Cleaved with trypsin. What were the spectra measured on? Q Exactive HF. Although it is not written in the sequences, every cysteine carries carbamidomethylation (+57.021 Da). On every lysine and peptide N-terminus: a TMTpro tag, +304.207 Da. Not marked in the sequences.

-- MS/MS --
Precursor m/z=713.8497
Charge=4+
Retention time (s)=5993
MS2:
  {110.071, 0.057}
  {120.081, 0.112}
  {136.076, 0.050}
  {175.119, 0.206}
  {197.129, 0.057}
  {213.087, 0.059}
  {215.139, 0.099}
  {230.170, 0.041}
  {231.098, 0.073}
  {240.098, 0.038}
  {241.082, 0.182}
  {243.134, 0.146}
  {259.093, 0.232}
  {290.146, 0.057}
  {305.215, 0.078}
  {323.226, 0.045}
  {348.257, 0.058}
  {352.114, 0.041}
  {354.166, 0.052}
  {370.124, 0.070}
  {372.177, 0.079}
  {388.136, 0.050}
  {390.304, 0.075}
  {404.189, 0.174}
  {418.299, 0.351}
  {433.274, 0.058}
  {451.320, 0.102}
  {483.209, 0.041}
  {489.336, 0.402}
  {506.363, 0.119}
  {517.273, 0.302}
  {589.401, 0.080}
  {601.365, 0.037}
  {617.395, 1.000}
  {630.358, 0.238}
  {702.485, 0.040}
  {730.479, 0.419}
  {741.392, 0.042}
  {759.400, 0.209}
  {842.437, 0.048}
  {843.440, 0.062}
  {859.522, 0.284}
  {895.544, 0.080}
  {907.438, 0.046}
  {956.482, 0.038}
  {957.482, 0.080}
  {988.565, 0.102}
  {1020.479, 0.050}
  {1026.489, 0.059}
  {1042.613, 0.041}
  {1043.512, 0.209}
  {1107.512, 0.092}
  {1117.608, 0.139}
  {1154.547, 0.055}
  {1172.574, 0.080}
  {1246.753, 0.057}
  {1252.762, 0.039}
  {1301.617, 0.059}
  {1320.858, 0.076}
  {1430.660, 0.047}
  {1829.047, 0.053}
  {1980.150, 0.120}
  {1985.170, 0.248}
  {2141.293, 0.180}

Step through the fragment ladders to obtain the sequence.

Neutral mass 2851.370 Da (precursor m/z 713.8497, 4+).

y ions, from the C-terminus, starting at water plus a proton (19.018):
y1 175.119: +156.101 = R
y2 290.146: +115.027 = D
y3 404.189: +114.043 = N
y4 517.273: +113.084 = L/I
y5 630.358: +113.085 = L/I
y6 759.400: +129.042 = E
y8 1020.479: +261.079 = possibly C(+57.02) + T, or M(+15.99) + N
y9 1107.512: +87.033 = S
Spacing between the final y ion and MH+: 1744.86 = an unread stretch

b series, N-terminal end first, starting from the mass of a proton (1.007):
b1 418.299: +417.292 = L/I with the terminal +304.21
b2 489.336: +71.037 = A
b3 617.395: +128.059 = Q
b4 730.479: +113.084 = L/I
b5 859.522: +129.043 = E
b6 988.565: +129.043 = E
b7 1117.608: +129.043 = E

Across the two ladders, b 1117.608 to the complement of y 1107.512: 628.26 = an unread stretch

Reading, N- to C-terminus: LAQLEEE[628.26 Da]S[261.079 Da]ELLNDR (unresolved stretches are given as masses). Each L may be isoleucine.

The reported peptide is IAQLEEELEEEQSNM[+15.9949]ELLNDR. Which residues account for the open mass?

Gap 628.26 -> LEEEQ (628.270)
Gap 261.079 -> NM[+15.9949] (261.078)
Calculated mass 2851.372 Da; observed 2851.370 Da.

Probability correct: 0.99
Annotation: 175.12 -> y1 | 215.14 -> internal-LE-CO | 231.10 -> internal-EE-CO | 241.08 -> internal-EE-H2O | 243.13 -> internal-LE | 259.09 -> internal-EE | 290.15 -> y2 | 305.22 -> whole tag | 354.17 -> internal-LEE-H2O | 370.12 -> internal-EEE-H2O | 372.18 -> internal-LEE | 388.14 -> internal-EEE | 390.30 -> a1 | 404.19 -> y3 | 418.30 -> b1 | 489.34 -> b2 | 517.27 -> y4 | 589.40 -> a3 | 617.40 -> b3 | 630.36 -> y5 | 702.49 -> a4 | 730.48 -> b4 | 741.39 -> y6-H2O | 759.40 -> y6 | 842.44 -> y7-CH4SO | 859.52 -> b5 | 956.48 -> y8-CH4SO | 988.57 -> b6 | 1020.48 -> y8 | 1043.51 -> y9-CH4SO | 1107.51 -> y9 | 1117.61 -> b7